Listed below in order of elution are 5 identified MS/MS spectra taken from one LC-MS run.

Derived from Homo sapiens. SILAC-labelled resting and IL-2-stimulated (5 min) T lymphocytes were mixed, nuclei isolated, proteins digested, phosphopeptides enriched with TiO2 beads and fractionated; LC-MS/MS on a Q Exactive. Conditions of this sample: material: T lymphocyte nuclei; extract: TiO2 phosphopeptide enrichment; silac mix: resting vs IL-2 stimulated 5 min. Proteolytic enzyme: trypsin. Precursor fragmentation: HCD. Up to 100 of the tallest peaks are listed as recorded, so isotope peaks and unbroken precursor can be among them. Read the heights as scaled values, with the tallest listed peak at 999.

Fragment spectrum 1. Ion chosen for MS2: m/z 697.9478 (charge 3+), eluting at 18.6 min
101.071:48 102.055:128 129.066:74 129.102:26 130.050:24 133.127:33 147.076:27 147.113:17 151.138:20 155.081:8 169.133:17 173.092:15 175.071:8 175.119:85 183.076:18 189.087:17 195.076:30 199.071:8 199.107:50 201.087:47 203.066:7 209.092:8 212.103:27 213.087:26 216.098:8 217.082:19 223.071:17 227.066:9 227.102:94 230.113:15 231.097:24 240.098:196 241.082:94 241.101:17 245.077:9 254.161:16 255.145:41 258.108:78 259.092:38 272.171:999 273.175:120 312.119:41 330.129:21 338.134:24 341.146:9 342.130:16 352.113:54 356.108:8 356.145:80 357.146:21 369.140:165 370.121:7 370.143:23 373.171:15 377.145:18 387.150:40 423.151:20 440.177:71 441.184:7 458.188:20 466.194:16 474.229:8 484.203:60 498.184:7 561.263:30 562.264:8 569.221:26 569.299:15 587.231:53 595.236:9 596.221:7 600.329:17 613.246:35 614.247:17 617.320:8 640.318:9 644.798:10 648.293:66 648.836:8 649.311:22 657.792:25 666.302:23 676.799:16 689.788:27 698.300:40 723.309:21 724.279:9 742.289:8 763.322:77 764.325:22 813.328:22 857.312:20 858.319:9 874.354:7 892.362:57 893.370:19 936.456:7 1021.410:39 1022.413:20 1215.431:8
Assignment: EQEAEPEEQEEDSSSDPR at M+1 - 90%
Backbone bonds with an ion: 13 of 17
Source protein: Microfibrillar-associated protein 1 (MFAP1, P55081)
Position in protein: 68-85
Residues whose order the peaks leave open: E1-Q2, P6-E7, E8-Q9, S15-D16
Peaks accounted for:
175.119,y1+
272.171,y2+
474.229,y4+
561.263,y5+
648.293,y6+
763.322,y7+
892.362,y8+
1021.410,y9+
258.108,b2+
387.150,b3+
458.188,b4+
587.231,b5+
813.328,b7+
254.161,y2-H2O+
255.145,y2-NH3+
874.354,y8-H2O+
240.098,b2-H2O+
241.082,b2-NH3+
369.140,b3-H2O+
370.121,b3-NH3+
440.177,b4-H2O+
569.221,b5-H2O+
102.055,a1+
230.113,a2+
147.076,int(SS-CO)
173.092,int(EA-CO)
175.071,int(SS)
183.076,int(EA-H2O)
199.107,int(EP-CO)
201.087,int(EA)
203.066,int(DS)
209.092,int(EP-H2O)
213.087,int(DP)
217.082,int(ED-CO)
227.066,int(ED-H2O)
227.102,int(EP)
231.097,int(EE-CO)
245.077,int(ED)
259.092,int(EE)
312.119,int(EAE-H2O)
330.129,int(EAE)
338.134,int(EPE-H2O)
356.145,int(EPE)
484.203,int(PEEQ)
613.246,int(PEEQE)
742.289,int(PEEQEE)
101.071,immonium Q
241.101,b2-H2O+ 13C
273.175,y2+ 13C
357.146,int(EPE) 13C
370.143,b3-H2O+ 13C
441.184,b4-H2O+ 13C
562.264,y5+ 13C
614.247,int(PEEQE) 13C
764.325,y7+ 13C
893.370,y8+ 13C
1022.413,y9+ 13C

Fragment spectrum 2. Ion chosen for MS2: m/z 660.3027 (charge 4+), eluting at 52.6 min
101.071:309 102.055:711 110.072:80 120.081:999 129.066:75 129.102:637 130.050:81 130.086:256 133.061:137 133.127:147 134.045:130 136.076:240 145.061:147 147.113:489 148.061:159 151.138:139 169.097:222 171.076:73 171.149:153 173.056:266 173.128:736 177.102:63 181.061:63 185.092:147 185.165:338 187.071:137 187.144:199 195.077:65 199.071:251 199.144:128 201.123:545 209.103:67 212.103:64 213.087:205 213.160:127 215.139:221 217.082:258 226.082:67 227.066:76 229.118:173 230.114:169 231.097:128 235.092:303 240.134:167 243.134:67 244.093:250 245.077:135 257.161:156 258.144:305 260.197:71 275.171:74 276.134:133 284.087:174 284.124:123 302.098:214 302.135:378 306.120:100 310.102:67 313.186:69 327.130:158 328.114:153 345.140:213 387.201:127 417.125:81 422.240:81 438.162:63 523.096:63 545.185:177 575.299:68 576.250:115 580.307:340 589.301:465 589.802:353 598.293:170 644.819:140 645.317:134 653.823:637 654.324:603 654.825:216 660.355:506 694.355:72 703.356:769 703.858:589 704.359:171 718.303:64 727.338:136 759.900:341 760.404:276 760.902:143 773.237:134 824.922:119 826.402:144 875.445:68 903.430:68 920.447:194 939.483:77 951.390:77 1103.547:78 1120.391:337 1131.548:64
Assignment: DGEDQTQDTELVETRPAGDGTFQK at M+1 - 90%
Backbone bonds with an ion: 13 of 23
Residues whose order the peaks leave open: D1-G2, T6-E10, T14-R15, P16-D19, G20-T21
Peaks accounted for:
147.113,y1+
275.171,y2+
422.240,y3+
580.307,y5+
920.447,y9+
589.301,y11++
653.823,y12++
703.356,y13++
759.900,y14++
173.056,b2+
302.098,b3+
417.125,b4+
545.185,b5+
129.102,y1-H2O+
130.086,y1-NH3+
257.161,y2-H2O+
258.144,y2-NH3+
644.819,y12-H2O++
694.355,y13-H2O++
284.087,b3-H2O+
145.061,a2+
244.093,int(AGD)
327.130,int(DQT-H2O)
345.140,int(DQT)
387.201,int(ETR)
101.071,immonium Q
102.055,immonium E
120.081,immonium F
589.802,y11++ 13C
645.317,y12-H2O++ 13C
654.324,y12++ 13C
654.825,y12++ 13C2
703.858,y13++ 13C
704.359,y13++ 13C2
760.404,y14++ 13C
760.902,y14++ 13C2

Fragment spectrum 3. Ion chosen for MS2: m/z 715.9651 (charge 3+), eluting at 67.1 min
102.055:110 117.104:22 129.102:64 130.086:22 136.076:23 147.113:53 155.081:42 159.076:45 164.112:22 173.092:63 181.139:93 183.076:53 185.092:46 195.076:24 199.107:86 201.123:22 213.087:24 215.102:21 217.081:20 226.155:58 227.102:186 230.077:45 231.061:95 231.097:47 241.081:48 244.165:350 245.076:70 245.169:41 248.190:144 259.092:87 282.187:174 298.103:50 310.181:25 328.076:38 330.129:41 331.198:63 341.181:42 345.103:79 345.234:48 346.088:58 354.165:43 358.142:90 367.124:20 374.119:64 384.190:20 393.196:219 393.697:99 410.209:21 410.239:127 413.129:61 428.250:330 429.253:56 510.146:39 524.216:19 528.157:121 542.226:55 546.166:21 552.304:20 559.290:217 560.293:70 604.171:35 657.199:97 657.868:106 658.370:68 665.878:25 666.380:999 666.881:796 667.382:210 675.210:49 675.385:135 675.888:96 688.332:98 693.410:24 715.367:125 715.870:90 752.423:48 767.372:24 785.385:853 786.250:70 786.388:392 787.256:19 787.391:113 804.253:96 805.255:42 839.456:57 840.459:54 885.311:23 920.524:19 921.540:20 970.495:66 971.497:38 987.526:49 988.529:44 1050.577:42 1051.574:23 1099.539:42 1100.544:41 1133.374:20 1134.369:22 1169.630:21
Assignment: EADDDEEVDDNIPEMPSPK at M+1 - 90%
Backbone bonds with an ion: 11 of 18
Source protein: DNA (cytosine-5)-methyltransferase 1 (DNMT1, P26358)
Position in protein: 698-716
Residues whose order the peaks leave open: E1-D5, V8-D10, N11-I12
Peaks accounted for:
147.113,y1+
244.165,y2+
331.198,y3+
428.250,y4+
559.290,y5+
688.332,y6+
785.385,y7+
393.196,y7++
546.166,b5+
675.210,b6+
804.253,b7+
1133.374,b10+
129.102,y1-H2O+
130.086,y1-NH3+
226.155,y2-H2O+
410.239,y4-H2O+
767.372,y7-H2O+
384.190,y7-H2O++
183.076,b2-H2O+
298.103,b3-H2O+
413.129,b4-H2O+
528.157,b5-H2O+
657.199,b6-H2O+
885.311,b8-H2O+
102.055,a1+
173.092,a2+
185.092,int(PS)
199.107,int(PE-CO)
215.102,int(VD)
217.081,int(DE-CO)
227.102,int(PE)
230.077,int(DN)
231.061,int(DD)
231.097,int(EE-CO)
241.081,int(EE-H2O)
245.076,int(DE)
259.092,int(EE)
330.129,int(VDD)
345.103,int(DDN)
346.088,int(DDD)
358.142,int(PEM)
374.119,int(DEE)
542.226,int(PEMPS)
245.169,y2+ 13C
393.697,y7++ 13C
429.253,y4+ 13C
560.293,y5+ 13C
786.388,y7+ 13C
787.391,y7+ 13C2
805.255,b7+ 13C
1134.369,b10+ 13C

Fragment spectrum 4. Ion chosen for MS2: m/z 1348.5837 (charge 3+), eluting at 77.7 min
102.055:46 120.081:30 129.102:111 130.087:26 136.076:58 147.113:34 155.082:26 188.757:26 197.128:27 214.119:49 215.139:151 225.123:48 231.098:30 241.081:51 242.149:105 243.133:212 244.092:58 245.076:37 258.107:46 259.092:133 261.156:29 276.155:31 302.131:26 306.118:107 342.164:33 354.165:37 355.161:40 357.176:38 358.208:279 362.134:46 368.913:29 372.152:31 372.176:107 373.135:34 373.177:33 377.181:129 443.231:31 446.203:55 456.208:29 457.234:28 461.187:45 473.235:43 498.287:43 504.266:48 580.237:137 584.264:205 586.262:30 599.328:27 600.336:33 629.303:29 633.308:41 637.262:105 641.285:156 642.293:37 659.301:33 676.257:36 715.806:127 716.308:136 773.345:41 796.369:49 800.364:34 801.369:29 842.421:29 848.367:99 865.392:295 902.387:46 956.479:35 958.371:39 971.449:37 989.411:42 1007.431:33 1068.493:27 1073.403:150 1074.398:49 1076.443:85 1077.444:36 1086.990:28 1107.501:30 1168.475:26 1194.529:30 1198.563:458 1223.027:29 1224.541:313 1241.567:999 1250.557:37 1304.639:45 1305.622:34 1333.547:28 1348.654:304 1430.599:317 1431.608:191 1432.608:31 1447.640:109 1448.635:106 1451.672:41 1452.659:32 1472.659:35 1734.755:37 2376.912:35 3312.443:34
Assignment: IEELDQENEAALEN[Deamidated]GIKNEENTEPGAESSENADDPNK - 85% or another sequence or form - 15%
Backbone bonds with an ion: 16 of 36
Source protein: Matrin-3 (MATR3, P43243)
Position in protein: 720-756
Residues whose order the peaks leave open: I1-E2, L4-E9, A10-N14, I16-E23, G25-E27, A32-D33
Peaks accounted for:
147.113,y1+
261.156,y2+
358.208,y3+
473.235,y4+
659.301,y6+
773.345,y7+
902.387,y8+
989.411,y9+
1076.443,y10+
1333.547,y13+
1430.599,y14+
715.806,y14++
1194.529,y22++
1223.027,y23++
1472.659,y28++
243.133,b2+
372.176,b3+
129.102,y1-H2O+
130.087,y1-NH3+
456.208,y4-NH3+
641.285,y6-H2O+
225.123,b2-H2O+
354.165,b3-H2O+
1224.541,b11-H2O+
215.139,a2+
258.107,int(GAE)
355.161,int(EPGA)
357.176,int(LDQ)
372.152,int(QEN)
373.135,int(DQE)
102.055,immonium E
373.177,b3+ 13C
642.293,y6-H2O+ 13C
716.308,y14++ 13C
1077.444,y10+ 13C
1431.608,y14+ 13C
1432.608,y14+ 13C2

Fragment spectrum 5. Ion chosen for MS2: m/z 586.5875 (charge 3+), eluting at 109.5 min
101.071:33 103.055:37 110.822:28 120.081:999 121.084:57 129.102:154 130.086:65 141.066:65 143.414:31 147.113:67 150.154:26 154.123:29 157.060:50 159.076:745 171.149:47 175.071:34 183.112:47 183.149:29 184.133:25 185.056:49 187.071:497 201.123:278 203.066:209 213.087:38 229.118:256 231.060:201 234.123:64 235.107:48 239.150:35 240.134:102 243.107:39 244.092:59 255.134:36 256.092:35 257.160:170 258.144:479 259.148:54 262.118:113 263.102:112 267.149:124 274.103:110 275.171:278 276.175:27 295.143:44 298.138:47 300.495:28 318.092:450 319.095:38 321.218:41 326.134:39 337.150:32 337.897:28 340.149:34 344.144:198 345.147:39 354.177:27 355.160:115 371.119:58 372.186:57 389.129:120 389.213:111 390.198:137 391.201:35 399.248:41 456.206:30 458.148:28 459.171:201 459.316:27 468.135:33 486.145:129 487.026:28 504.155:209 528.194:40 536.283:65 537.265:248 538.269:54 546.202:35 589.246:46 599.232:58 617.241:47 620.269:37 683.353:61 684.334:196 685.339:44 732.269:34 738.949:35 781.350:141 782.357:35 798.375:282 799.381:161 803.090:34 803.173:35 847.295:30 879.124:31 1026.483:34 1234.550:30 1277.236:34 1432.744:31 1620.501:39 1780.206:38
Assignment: DASDDLDDLNFFN[Deamidated]QK - 95%
Backbone bonds with an ion: 13 of 14
Source protein: Eukaryotic translation initiation factor 2 subunit 2 (EIF2S2, P20042)
Position in protein: 65-79
Residues whose order the peaks leave open: D1-A2
Peaks accounted for:
147.113,y1+
275.171,y2+
390.198,y3+
537.265,y4+
684.334,y5+
798.375,y6+
1026.483,y8+
187.071,b2+
274.103,b3+
389.129,b4+
504.155,b5+
617.241,b6+
732.269,b7+
847.295,b8+
129.102,y1-H2O+
130.086,y1-NH3+
257.160,y2-H2O+
258.144,y2-NH3+
372.186,y3-H2O+
781.350,y6-NH3+
256.092,b3-H2O+
371.119,b4-H2O+
486.145,b5-H2O+
599.232,b6-H2O+
159.076,a2+
589.246,a6+
175.071,int(SD-CO)
185.056,int(SD-H2O)
201.123,int(DL-CO)
203.066,int(SD)
229.118,int(DL)
231.060,int(DD)
234.123,int(NF-CO)
235.107,int(FN[Deamidated]-CO)
244.092,int(N[Deamidated]Q)
262.118,int(NF)
263.102,int(FN[Deamidated])
267.149,int(FF-CO)
295.143,int(FF)
318.092,int(SDD)
344.144,int(DDL)
459.171,int(DDLD)
101.071,immonium Q
120.081,immonium F
121.084,immonium F 13C
259.148,y2-NH3+ 13C
276.175,y2+ 13C
319.095,int(SDD) 13C
345.147,int(DDL) 13C
391.201,y3+ 13C
538.269,y4+ 13C
685.339,y5+ 13C
782.357,y6-NH3+ 13C
799.381,y6+ 13C